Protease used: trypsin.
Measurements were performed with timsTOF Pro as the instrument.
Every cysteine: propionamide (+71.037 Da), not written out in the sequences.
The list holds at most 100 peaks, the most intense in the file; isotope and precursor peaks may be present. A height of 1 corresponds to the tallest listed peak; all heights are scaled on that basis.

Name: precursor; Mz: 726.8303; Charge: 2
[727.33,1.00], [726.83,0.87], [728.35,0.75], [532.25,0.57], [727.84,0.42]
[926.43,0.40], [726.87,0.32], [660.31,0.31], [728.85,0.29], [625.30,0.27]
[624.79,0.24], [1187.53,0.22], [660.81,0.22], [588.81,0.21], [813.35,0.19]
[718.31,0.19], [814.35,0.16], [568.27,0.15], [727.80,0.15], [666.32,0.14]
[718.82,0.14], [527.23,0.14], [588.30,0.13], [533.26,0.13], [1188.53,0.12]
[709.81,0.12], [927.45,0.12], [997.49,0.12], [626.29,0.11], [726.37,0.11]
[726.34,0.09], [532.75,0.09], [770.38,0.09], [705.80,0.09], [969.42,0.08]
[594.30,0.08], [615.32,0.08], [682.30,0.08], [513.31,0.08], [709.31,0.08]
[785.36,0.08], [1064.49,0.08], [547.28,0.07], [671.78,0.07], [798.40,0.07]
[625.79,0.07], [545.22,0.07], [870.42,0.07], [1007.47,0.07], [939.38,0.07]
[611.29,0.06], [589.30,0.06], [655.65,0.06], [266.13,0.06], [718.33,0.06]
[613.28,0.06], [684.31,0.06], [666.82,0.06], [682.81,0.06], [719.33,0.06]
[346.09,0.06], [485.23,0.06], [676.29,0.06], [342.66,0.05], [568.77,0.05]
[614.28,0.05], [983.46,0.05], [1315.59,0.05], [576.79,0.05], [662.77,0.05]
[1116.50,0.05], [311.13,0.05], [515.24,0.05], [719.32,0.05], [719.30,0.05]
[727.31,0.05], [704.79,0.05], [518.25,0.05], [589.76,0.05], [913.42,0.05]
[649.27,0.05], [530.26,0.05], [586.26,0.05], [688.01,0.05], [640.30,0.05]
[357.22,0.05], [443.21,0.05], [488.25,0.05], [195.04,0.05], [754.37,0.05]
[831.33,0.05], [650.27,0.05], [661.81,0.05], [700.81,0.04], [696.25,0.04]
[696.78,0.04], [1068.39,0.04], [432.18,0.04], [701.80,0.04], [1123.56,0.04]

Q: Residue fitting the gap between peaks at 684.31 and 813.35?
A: The peaks are 129.04 apart, matching glutamate (E) with residue mass 129.04.

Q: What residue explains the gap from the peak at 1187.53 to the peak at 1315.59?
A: It works out to 128.06, which fits glutamine (Q) (residue mass 128.06).

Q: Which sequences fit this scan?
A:
  HQAFEAELHANAD (high)

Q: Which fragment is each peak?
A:
- 527.23: y5
- 640.30: y6
- 969.42: y9
- 1116.50: y10
- 1187.53: y11
- 1315.59: y12
- 266.13: b2
- 613.28: b5
- 684.31: b6
- 342.66: b6++
- 813.35: b7
- 926.43: b8
- 532.25: b9++
- 624.79: b11++
- 660.31: b12++
- 718.31: precursor-NH3++
- 726.83: precursor++
- 532.75: b9++ isotope
- 660.81: b12++ isotope
- 718.82: precursor-NH3++ isotope
- 719.32: precursor-NH3++ 2nd isotope
- 727.33: precursor++ isotope
- 727.84: precursor++ 2nd isotope
- 814.35: b7 isotope
- 1188.53: y11 isotope

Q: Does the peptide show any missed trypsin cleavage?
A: No missed cleavages.

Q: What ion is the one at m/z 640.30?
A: Identity of m/z 640.30: y6 - the last 6 residues (LHANAD), charge 1+.

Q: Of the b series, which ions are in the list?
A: b2, b5, b6, b7, b8, b9, b11 and b12.

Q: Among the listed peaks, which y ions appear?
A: y5, y6, y9, y10, y11 and y12.